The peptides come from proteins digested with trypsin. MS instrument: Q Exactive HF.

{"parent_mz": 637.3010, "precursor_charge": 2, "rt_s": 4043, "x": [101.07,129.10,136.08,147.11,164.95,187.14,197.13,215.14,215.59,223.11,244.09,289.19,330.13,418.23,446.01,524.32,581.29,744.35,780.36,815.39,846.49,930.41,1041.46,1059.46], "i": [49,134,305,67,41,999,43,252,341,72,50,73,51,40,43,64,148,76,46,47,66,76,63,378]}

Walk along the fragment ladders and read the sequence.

The precursor at m/z 637.3010, charge 2+, has a neutral mass of 1272.587 Da.

y series | from C-terminus | start H2O + H+ (19.018):
y1 147.11: +128.09 = K
y3 289.19: +142.08 = tentatively A + A
y4 418.23: +129.04 = E
y5 581.29: +163.06 = Y
y6 744.35: +163.06 = Y
y7 815.39: +71.04 = A
y8 930.41: +115.02 = D
y9 1059.46: +129.05 = E
Delta mass, final y ion to intact peptide (MH+): 214.13 = possibly L/I + T (order not shown)

The steps fix (214.13 Da)EDAYYE(142.08 Da)K, where a mass stands for residues that they leave open.

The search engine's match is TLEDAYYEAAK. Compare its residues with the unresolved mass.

TL accounts for the 214.13 gap (calc. 214.132).
AA accounts for the 142.08 gap (calc. 142.074).
Calculated mass 1272.587 Da; observed 1272.587 Da.

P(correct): 0.99
Identified fragments: 129.10 = y(1)-H2O | 136.08 = immonium Y | 147.11 = y(1) | 187.14 = a(2) | 197.13 = b(2)-H2O | 215.14 = b(2) | 289.19 = y(3) | 418.23 = y(4) | 581.29 = y(5) | 744.35 = y(6) | 815.39 = y(7) | 930.41 = y(8) | 1041.46 = y(9)-H2O | 1059.46 = y(9)